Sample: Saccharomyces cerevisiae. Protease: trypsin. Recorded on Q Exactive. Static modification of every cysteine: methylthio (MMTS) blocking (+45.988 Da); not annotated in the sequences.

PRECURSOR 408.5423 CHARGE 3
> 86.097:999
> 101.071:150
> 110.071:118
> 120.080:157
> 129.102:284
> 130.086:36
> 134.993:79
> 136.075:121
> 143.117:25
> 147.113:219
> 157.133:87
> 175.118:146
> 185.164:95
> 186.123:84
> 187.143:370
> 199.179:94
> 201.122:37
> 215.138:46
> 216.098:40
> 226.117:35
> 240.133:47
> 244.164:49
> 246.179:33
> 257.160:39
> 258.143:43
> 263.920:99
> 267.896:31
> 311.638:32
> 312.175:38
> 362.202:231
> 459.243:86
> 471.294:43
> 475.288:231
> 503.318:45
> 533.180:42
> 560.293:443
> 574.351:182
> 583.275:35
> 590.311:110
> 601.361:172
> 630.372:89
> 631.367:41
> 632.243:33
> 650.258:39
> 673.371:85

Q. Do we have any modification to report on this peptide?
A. No, there is none to report.

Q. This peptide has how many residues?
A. Its length is 11 residues.

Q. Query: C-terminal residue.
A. K (lysine).

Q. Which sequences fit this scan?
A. GKDCTVVISQK [99%]

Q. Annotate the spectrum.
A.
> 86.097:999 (imm(L/I))
> 101.071:150 (imm(Q))
> 110.071:118 (?)
> 120.080:157 (?)
> 129.102:284 (y1-H2O)
> 130.086:36 (y1-NH3)
> 134.993:79 (?)
> 136.075:121 (?)
> 143.117:25 (?)
> 147.113:219 (y1)
> 157.133:87 (?)
> 175.118:146 (?)
> 185.164:95 (?)
> 186.123:84 (b2)
> 187.143:370 (?)
> 199.179:94 (?)
> 201.122:37 (?)
> 215.138:46 (?)
> 216.098:40 (?)
> 226.117:35 (?)
> 240.133:47 (?)
> 244.164:49 (?)
> 246.179:33 (?)
> 257.160:39 (y2-H2O)
> 258.143:43 (y2-NH3)
> 263.920:99 (?)
> 267.896:31 (?)
> 311.638:32 (?)
> 312.175:38 (?)
> 362.202:231 (y3)
> 459.243:86 (?)
> 471.294:43 (?)
> 475.288:231 (y4)
> 503.318:45 (?)
> 533.180:42 (b5-H2O)
> 560.293:443 (?)
> 574.351:182 (y5)
> 583.275:35 (?)
> 590.311:110 (?)
> 601.361:172 (?)
> 630.372:89 (?)
> 631.367:41 (?)
> 632.243:33 (b6-H2O)
> 650.258:39 (b6)
> 673.371:85 (?)

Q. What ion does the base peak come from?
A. The m/z 86.097 peak is imm(L/I), meaning the immonium ion of leucine or isoleucine.

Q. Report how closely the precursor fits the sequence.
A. The deviation from the calculated m/z of 408.5423 is +0.1 ppm.

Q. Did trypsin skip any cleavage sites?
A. 1, namely after K2.